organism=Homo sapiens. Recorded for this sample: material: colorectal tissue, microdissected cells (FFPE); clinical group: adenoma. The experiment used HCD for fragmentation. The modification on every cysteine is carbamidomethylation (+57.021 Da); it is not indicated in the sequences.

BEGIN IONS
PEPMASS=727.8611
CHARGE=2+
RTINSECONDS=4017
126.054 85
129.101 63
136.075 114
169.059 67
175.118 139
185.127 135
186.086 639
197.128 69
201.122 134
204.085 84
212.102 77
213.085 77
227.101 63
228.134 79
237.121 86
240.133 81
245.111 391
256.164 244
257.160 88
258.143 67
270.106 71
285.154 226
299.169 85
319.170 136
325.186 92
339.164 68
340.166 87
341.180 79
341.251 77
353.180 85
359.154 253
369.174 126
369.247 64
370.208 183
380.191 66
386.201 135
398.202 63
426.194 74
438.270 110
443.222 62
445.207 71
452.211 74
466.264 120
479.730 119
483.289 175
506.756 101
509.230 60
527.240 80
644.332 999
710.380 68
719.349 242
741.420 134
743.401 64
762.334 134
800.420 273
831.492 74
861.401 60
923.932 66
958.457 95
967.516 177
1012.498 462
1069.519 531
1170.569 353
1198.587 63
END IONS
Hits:
#1 ANVTGPDGVPVEGSR	99%
PTMs: none
Monoisotopic mass: 1453.7161 Da
Precursor mass error: -5.8 ppm
Intensity explained: 55%
Cleavages seen: 9 of 14
From protein: Y-box-binding protein 3 (YBX3, P16989)
Location: 155-169
Protein's organism: Homo sapiens
Order not shown by the fragments: A1-N2, P6-D7, P10-E12, G13-S14
Fragment ions: 169.059 (b2-NH3); 175.118 (y1); 186.086 (b2); 197.128 (internal VP); 201.122 (internal VT); 213.085 (internal PD); 240.133 (internal VTG-H2O); 257.160 (a3); 258.143 (internal VTG); 270.106 (internal GPD); 285.154 (b3); 319.170 (y3); 369.174 (b4-NH3); 386.201 (b4); 426.194 (b5-NH3); 443.222 (b5); 506.756 (y10++); 644.332 (y6); 719.349 (precursor-NH3++); 743.401 (y7); 800.420 (y8); 1012.498 (y10); 1069.519 (y11); 1170.569 (y12)